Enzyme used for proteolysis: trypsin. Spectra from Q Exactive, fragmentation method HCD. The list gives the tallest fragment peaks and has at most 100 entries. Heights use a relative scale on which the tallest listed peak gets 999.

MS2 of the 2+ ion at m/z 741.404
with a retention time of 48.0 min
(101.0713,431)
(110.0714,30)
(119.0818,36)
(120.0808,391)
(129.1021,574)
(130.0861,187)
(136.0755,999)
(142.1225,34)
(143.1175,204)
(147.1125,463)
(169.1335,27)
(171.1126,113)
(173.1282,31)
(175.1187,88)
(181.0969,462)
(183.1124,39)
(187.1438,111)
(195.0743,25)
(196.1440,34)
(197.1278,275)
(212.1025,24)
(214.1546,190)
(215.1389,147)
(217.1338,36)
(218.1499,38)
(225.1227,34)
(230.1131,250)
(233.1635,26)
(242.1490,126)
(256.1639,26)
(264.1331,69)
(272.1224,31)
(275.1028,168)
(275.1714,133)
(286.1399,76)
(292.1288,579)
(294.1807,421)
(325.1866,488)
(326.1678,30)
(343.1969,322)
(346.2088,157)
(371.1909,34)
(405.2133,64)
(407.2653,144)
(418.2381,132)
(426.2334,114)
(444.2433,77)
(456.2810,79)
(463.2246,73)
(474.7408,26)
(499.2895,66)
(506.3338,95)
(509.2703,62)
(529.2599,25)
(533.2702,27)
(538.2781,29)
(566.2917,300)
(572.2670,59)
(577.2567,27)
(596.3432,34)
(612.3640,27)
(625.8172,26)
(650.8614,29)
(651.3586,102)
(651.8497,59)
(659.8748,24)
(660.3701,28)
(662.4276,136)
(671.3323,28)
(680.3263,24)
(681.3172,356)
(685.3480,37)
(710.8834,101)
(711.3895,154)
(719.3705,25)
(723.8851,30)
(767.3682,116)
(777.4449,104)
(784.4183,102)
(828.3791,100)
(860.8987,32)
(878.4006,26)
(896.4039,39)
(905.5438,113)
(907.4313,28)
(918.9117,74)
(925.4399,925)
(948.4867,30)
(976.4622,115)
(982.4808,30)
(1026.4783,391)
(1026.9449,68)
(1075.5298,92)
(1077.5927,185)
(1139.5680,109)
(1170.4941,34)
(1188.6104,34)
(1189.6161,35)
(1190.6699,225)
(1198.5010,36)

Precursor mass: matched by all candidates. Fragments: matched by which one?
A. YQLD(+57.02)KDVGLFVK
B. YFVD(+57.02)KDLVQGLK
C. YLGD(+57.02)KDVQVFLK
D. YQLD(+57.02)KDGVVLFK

Option D. For the b and y ions, the match counts are 12 for A, 2 for B, 7 for C and 17 for D.

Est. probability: 90%
Identified fragments:
  101.0713 immonium Q
  120.0808 immonium F
  129.1021 y1-H2O
  130.0861 y1-NH3
  136.0755 immonium Y
  147.1125 y1
  256.1639 internal-GVV
  264.1331 a2
  272.1224 internal-DGV
  275.1028 b2-NH3
  292.1288 b2
  294.1807 y2
  371.1909 internal-DGVV
  405.2133 b3
  407.2653 y3
  506.3338 y4
  529.2599 b9-H2O(2+)
  538.2781 b9(2+)
  577.2567 b4
  650.8614 y11-H2O(2+)
  651.3586 y11-NH3(2+)
  659.8748 y11(2+)
  662.4276 y6
  777.4449 y7
  905.5438 y8
  976.4622 b8
  1075.5298 b9
  1077.5927 y9
  1188.6104 b10
  1189.6161 b10 13C
  1190.6699 y10